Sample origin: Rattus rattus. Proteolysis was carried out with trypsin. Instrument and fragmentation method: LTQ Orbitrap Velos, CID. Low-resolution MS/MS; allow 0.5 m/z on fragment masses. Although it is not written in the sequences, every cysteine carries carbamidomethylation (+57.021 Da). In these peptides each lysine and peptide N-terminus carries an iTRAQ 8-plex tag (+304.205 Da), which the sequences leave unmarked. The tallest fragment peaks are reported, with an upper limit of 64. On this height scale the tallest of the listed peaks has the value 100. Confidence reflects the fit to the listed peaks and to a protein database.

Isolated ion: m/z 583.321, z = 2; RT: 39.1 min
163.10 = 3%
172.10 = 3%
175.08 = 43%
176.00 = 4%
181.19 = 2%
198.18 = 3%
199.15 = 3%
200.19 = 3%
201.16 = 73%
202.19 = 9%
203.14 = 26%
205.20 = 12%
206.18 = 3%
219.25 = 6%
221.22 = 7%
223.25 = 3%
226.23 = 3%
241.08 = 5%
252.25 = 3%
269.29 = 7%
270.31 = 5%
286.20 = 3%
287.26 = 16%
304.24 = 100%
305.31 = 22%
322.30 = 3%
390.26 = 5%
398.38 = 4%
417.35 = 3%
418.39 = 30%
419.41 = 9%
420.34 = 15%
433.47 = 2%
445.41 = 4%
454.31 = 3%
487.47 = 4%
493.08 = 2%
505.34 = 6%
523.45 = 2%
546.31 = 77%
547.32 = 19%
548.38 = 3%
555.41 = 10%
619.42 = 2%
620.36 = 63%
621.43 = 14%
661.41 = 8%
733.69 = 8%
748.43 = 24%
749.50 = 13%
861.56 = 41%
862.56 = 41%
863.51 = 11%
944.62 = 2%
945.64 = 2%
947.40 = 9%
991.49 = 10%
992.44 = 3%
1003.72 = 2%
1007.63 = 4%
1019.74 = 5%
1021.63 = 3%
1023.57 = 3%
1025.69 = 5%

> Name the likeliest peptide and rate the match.
ISDLEER
How sure: 0.85
Runners-up: LSDLEER [0.05]; LSDIEER [0.05]
These differ only by I and L, which have the same mass.

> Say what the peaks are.
y2 at 304.24, y4 at 546.31, b3 at 620.36, y1 at 175.08, b1 at 418.39, y6 at 748.43, y4 13C at 547.32, y2-NH3 at 287.26, b3 13C at 621.43, y6 13C at 749.50, b6 at 991.49, b1 13C at 419.41, y5 at 661.41, b2 at 505.34, b2-H2O at 487.47, y2-H2O at 286.20, b6 13C at 992.44

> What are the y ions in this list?
y1, y2, y4, y5 and y6.

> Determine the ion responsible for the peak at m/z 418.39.
The ion at m/z 418.39 is b1, corresponding to the first residue (I), charge 1+.